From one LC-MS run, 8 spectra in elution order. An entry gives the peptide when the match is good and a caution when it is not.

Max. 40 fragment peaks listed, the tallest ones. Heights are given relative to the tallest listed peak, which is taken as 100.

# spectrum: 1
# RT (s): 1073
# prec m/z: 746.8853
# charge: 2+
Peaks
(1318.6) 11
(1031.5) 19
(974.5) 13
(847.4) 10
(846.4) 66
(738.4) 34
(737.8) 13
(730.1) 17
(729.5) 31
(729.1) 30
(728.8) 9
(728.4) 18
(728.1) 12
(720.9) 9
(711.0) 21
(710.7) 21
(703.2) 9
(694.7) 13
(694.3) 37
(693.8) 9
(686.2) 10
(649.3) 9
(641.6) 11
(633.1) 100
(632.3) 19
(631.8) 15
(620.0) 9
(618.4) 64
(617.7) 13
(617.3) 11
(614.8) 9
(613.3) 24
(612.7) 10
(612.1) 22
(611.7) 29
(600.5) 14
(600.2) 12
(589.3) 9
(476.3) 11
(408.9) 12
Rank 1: SSISSGKPTSEEKR
How sure: 90%
Other possibilities: none found
Calculated mass: 1491.7529 Da | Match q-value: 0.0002 | Residues the ladder does not order: S1-S5, P8-R14
Interpreted peaks:
- precursor-H2O++, 738.4
- y(7), 846.4
- y(7) isotope, 847.4
- y(8), 974.5
- y(9), 1031.5
- y(12) or b(13), 1318.6

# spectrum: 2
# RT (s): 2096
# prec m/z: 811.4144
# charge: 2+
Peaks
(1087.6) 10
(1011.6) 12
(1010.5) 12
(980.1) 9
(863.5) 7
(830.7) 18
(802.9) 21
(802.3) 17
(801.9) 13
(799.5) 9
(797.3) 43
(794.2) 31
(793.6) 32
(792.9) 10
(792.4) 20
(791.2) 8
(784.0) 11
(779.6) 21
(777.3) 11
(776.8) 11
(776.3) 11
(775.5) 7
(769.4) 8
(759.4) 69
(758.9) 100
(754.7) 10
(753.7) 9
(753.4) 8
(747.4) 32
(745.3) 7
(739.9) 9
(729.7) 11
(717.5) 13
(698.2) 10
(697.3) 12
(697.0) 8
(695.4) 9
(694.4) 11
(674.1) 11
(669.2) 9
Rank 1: YAGDQEKIQLETAR
How sure: 90%
Other possibilities: none found
Calculated mass: 1620.8107 Da | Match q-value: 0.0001 | Residues the ladder does not order: Y1-A2, G3-Q5, E6-K7, Q9-R14
Interpreted peaks:
- y(12)++, 694.4
- y(6), 717.5
- b(7)-NH3, 775.5
- b(7), 792.4
- precursor-H2O++, 802.3
- y(7), 830.7
- y(9), 1087.6

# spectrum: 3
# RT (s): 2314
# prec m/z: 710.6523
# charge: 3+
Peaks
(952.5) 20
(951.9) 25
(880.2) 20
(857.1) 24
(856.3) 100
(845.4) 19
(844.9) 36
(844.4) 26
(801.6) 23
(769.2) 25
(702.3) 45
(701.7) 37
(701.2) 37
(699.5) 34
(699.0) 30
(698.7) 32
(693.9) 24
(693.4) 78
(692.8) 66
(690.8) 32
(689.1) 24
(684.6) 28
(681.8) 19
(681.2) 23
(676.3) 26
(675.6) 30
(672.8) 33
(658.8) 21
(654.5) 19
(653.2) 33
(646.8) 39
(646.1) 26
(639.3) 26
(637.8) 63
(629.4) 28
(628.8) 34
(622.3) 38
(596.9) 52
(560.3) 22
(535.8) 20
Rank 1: EVDVSSKEGEDVSFSDADSK
How sure: 90%
Other possibilities: none found
Calculated mass: 2128.9284 Da | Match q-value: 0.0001 | Residues the ladder does not order: E1-V2, D3-V4, S5-K7, G9-E10, D11-V12, S15-K20
Interpreted peaks:
- y(10)++, 535.8
- y(6), 622.3
- y(12)++, 628.8
- b(12)++, 637.8
- b(13)++, 681.2
- y(13)++, 693.4
- y(7), 769.2
- y(16)++, 844.4
- y(8), 856.3
- y(8) isotope, 857.1
- y(18)++, 951.9

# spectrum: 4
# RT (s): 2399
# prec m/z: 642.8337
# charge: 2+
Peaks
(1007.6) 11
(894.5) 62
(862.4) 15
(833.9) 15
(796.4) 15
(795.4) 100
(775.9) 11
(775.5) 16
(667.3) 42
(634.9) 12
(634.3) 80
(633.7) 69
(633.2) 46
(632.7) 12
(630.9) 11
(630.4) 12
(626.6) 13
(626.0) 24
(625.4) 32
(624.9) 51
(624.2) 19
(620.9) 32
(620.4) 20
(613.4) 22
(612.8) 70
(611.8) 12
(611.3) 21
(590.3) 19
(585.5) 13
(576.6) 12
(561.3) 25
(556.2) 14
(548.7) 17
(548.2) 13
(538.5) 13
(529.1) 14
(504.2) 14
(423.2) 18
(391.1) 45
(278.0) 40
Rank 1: YNLVKEDFTR
How sure: 99%
Other possibilities: none found
Calculated mass: 1283.6510 Da | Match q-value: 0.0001 | Residues the ladder does not order: E6-D7, F8-R10
Interpreted peaks:
- b(2), 278.0
- b(3), 391.1
- y(3), 423.2
- y(8)++, 504.2
- y(9)++, 561.3
- precursor-H2O++, 634.3
- y(5), 667.3
- y(6), 795.4
- y(6) isotope, 796.4
- b(7), 862.4
- y(7), 894.5
- y(8), 1007.6

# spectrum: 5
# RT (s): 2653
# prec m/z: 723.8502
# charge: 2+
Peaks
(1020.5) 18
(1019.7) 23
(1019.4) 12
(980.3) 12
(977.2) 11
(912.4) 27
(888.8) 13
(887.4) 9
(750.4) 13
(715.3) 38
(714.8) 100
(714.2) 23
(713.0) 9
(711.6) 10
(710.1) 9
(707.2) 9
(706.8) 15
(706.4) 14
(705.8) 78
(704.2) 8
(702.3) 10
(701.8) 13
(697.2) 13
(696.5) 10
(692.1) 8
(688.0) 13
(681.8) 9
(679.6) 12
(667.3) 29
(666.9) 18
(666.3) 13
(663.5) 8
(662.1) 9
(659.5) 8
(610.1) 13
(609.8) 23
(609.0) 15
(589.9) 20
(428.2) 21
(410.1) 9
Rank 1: [-17.0265]-QTNTPATSTINMGK
How sure: 60%
Other possibilities: none found
Interpreted peaks:
- b(4)-H2O, 410.1
- b(4), 428.2
- y(6), 663.5
- b(7), 697.2
- precursor-H2O++, 714.8
- y(7), 750.4
- y(10), 1019.7
- y(10) isotope, 1020.5

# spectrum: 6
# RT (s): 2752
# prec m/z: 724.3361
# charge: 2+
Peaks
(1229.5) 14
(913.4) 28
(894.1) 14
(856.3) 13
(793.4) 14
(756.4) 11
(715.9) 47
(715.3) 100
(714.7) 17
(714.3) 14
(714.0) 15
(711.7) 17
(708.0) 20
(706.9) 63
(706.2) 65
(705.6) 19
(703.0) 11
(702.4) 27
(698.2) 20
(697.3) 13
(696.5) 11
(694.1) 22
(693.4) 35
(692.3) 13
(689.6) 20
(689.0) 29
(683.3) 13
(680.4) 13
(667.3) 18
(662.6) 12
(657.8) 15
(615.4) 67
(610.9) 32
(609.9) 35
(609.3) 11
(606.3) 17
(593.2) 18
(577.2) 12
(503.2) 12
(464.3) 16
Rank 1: AFTSQGYFFDHK
How sure: 90%
Other possibilities: none found
Calculated mass: 1446.6568 Da | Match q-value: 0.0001 | Residues the ladder does not order: T3-Q5, F8-K12
Interpreted peaks:
- y(10)++, 615.4
- y(11)++, 689.0
- y(5), 693.4
- precursor-H2O++, 715.3
- y(6), 856.3
- y(7), 913.4
- y(10), 1229.5

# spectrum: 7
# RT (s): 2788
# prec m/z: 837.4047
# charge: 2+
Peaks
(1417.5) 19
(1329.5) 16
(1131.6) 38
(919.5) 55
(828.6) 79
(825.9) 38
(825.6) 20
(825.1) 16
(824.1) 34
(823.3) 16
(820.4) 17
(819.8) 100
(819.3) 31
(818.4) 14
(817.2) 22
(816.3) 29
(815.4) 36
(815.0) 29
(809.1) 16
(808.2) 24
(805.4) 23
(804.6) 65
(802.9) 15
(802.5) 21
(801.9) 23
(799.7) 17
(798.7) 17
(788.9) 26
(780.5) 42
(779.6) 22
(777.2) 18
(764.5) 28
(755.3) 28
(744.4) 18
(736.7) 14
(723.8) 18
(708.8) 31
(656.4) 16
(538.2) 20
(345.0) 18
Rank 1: C[+57.0215]PSPTPDPNAVLYSR
How sure: 90%
Other possibilities: none found
Calculated mass: 1672.7879 Da | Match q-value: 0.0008 | Residues the ladder does not order: C1-P2, P4-T5, P6-D7, P8-V11, L12-R15
Interpreted peaks:
- b(3), 345.0
- y(4), 538.2
- y(12)-H2O++, 656.4
- y(13)++, 708.8
- b(7), 755.3
- precursor-H2O++, 828.6
- y(8), 919.5
- y(10), 1131.6

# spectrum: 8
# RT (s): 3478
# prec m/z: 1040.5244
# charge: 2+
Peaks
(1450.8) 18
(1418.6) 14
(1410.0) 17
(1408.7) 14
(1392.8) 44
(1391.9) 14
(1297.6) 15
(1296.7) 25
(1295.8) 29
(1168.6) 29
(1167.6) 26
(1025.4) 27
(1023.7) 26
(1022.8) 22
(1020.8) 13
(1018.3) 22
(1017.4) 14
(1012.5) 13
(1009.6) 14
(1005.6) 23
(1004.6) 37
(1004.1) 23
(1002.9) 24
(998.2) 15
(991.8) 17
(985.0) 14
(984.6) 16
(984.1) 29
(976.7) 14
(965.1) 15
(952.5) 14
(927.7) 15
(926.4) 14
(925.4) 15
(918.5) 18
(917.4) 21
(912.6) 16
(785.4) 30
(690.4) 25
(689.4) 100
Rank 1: NGSTQALIQYSDIPTAAMAK
How sure: 90%
Other possibilities: none found
Calculated mass: 2079.0307 Da | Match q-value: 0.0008 | Residues the ladder does not order: N1-L7, D12-I13, P14-K20
Interpreted peaks:
- y(7), 689.4
- y(7) isotope, 690.4
- b(8), 785.4
- y(9), 917.4
- y(10), 1004.6
- y(10) isotope, 1005.6
- y(11), 1167.6
- y(12), 1295.8
- y(12) isotope, 1296.7
- y(13), 1408.7

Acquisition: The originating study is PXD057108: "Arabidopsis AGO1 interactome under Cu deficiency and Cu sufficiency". The sample was sourced from Arabidopsis thaliana. Recorded for this sample: strain: Col-0; material: seedlings; time: 12 days growth; extract: Strep-Tactin affinity purification of TST-AGO1 complexes. Peptides were produced with trypsin as the protease. Tandem mass spectra were obtained on Orbitrap Fusion by means of CID fragmentation. Fragment tolerance: 0.5 m/z.